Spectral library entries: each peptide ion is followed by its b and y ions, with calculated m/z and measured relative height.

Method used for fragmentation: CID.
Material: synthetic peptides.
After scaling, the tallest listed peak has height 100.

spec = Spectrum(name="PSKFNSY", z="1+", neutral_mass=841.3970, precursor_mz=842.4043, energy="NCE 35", msms=[(313.187,26,"b3"),(460.255,62,"b4"),(530.225,6,"y4"),(574.298,62,"b5"),(658.320,58,"y5"),(661.330,100,"b6"),(745.352,17,"y6")])

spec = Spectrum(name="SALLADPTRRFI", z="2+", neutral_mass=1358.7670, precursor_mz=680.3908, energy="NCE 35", msms=[(272.160,4,"b3"),(385.245,3,"b4"),(395.240,100,"y6 2+"),(435.271,2,"y3"),(456.282,2,"b5"),(488.272,1,"y8 2+"),(541.309,7,"b10 2+"),(544.814,2,"y9 2+"),(571.309,6,"b6"),(591.373,1,"y4"),(601.356,4,"y10 2+"),(614.844,8,"b11 2+"),(636.875,2,"y11 2+"),(789.473,23,"y6"),(904.500,2,"y7"),(925.510,2,"b9"),(975.537,1,"y8")])

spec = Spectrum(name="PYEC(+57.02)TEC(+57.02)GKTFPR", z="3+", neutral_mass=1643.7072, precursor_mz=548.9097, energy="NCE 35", msms=[(175.119,2,"y1"),(261.123,10,"b2"),(272.172,4,"y2"),(353.206,1,"y6 2+"),(390.166,5,"b3"),(419.240,5,"y3"),(433.221,14,"y7 2+"),(497.742,4,"y8 2+"),(520.288,22,"y4"),(628.282,32,"y10 2+"),(648.383,2,"y5"),(651.244,3,"b5"),(692.803,100,"y11 2+"),(705.404,5,"y6"),(774.334,64,"y12 2+"),(780.287,3,"b6"),(865.435,4,"y7"),(994.477,1,"y8"),(1095.525,2,"y9")])

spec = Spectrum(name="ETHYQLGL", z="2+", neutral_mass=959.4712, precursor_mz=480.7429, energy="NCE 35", msms=[(189.123,74,"y2"),(302.207,31,"y3"),(368.156,8,"b3"),(386.685,5,"b6 2+"),(415.196,38,"b7 2+"),(416.222,5,"y7 2+"),(430.266,5,"y4"),(531.220,5,"b4"),(593.329,5,"y5"),(659.278,45,"b5"),(730.388,2,"y6"),(772.362,100,"b6"),(829.384,57,"b7"),(831.436,2,"y7")])

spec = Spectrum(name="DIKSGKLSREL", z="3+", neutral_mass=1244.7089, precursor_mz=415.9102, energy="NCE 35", msms=[(229.118,7,"b2"),(309.184,21,"y5 2+"),(357.213,5,"b3"),(371.727,21,"b7 2+"),(373.232,2,"y6 2+"),(401.743,7,"y7 2+"),(445.259,38,"y8 2+"),(501.267,5,"b5"),(504.278,33,"y4"),(509.306,100,"y9 2+"),(557.814,5,"b10 2+"),(565.848,7,"y10 2+"),(617.362,17,"y5"),(629.362,12,"b6")])

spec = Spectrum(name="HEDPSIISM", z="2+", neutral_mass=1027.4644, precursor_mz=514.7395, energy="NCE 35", msms=[(150.058,4,"y1"),(237.090,59,"y2"),(267.109,1,"b2"),(340.156,1,"b6 2+"),(350.174,32,"y3"),(382.136,3,"b3"),(396.698,23,"b7 2+"),(440.214,46,"b8 2+"),(463.258,2,"y4"),(479.188,2,"b4"),(566.221,2,"b5"),(647.343,2,"y6"),(679.305,47,"b6"),(792.389,100,"b7"),(879.421,26,"b8")])

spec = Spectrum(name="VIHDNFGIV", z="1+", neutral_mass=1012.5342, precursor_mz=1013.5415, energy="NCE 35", msms=[(350.219,3,"b3"),(465.246,4,"b4"),(579.289,7,"b5"),(726.357,28,"b6"),(783.378,25,"b7"),(801.389,21,"y7"),(896.462,100,"b8"),(914.473,3,"y8")])

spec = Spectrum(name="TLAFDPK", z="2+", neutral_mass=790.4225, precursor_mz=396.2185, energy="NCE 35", msms=[(215.139,35,"b2"),(244.166,41,"y2"),(286.176,6,"b3"),(506.261,8,"y4"),(548.271,41,"b5"),(577.298,100,"y5")])

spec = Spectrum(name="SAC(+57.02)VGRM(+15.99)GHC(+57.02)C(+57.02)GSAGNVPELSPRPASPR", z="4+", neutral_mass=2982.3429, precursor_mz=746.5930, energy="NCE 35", msms=[(319.107,9,"b3"),(327.526,5,"y9 3+"),(431.497,5,"b11 3+"),(434.243,5,"y8 2+"),(473.928,14,"y13 3+"),(475.197,5,"b5"),(486.711,9,"b9 2+"),(490.785,73,"y9 2+"),(527.294,14,"y5"),(560.215,5,"b16 3+"),(566.726,18,"b10 2+"),(603.833,68,"y11 2+"),(617.976,9,"y18 3+"),(625.589,5,"b18 3+"),(631.298,18,"b6"),(646.741,23,"b11 2+"),(653.367,23,"y12 2+"),(668.603,9,"b19 3+"),(671.319,45,"y19 3+"),(675.252,18,"b12 2+"),(683.395,27,"y6"),(706.297,9,"b20 3+"),(710.389,45,"y13 2+"),(717.006,23,"y20 3+"),(718.768,27,"b13 2+"),(735.308,32,"b21 3+"),(736.013,14,"y21 3+"),(738.900,68,"y14 2+"),(767.659,9,"b22 3+"),(774.418,68,"y15 2+"),(778.333,9,"b7"),(780.448,5,"y7"),(782.797,5,"b15 2+"),(785.025,9,"y22 3+"),(817.934,50,"y16 2+"),(835.355,55,"b8"),(837.058,14,"y23 3+"),(839.819,23,"b16 2+"),(846.445,100,"y17 2+"),(856.065,32,"y24 3+"),(867.480,23,"y8"),(875.723,14,"b25 3+"),(889.353,82,"b17 2+"),(904.733,9,"b26 3+"),(926.460,86,"y18 2+"),(937.084,9,"b27 3+"),(942.432,27,"y26 3+"),(972.414,32,"b9"),(1002.401,27,"b19 2+"),(1006.475,50,"y19 2+")])

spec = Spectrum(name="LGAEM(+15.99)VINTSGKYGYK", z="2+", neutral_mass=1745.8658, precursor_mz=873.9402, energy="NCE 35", msms=[(367.198,14,"y3"),(530.261,29,"y4"),(617.296,21,"b6"),(688.848,21,"y12 2+"),(715.377,29,"y6"),(730.380,29,"b7"),(753.369,21,"y13 2+"),(788.887,21,"y14 2+"),(802.409,43,"y7"),(817.398,21,"y15 2+"),(844.423,21,"b8"),(903.457,36,"y8"),(945.471,7,"b9"),(1017.500,100,"y9"),(1130.584,93,"y10"),(1217.620,14,"b12"),(1229.652,29,"y11"),(1376.688,14,"y12"),(1380.683,14,"b13"),(1600.768,7,"b15")])

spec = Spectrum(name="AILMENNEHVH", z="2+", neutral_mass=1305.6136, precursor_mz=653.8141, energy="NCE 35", msms=[(185.128,1,"b2"),(255.145,4,"y2"),(298.213,13,"b3"),(375.170,1,"y6 2+"),(392.204,7,"y3"),(429.253,3,"b4"),(439.691,5,"y7 2+"),(505.211,22,"y8 2+"),(521.247,6,"y4"),(526.745,2,"b9 2+"),(558.296,6,"b5"),(561.753,100,"y9 2+"),(576.279,3,"b10 2+"),(618.296,7,"y10 2+"),(635.290,23,"y5"),(672.339,2,"b6"),(749.333,24,"y6"),(786.381,2,"b7"),(878.375,36,"y7"),(915.424,4,"b8"),(1009.416,31,"y8"),(1052.483,5,"b9"),(1122.500,15,"y9"),(1151.551,14,"b10")])

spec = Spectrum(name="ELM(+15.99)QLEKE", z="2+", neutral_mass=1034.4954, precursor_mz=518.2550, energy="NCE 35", msms=[(148.060,4,"y1"),(243.134,3,"b2"),(259.645,6,"y4 2+"),(276.155,100,"y2"),(390.169,3,"b3"),(397.192,15,"y6 2+"),(405.198,42,"y3"),(444.728,4,"b7 2+"),(453.734,4,"y7 2+"),(631.312,6,"b5"),(646.341,21,"y5"),(760.355,19,"b6"),(793.376,12,"y6"),(888.450,9,"b7")])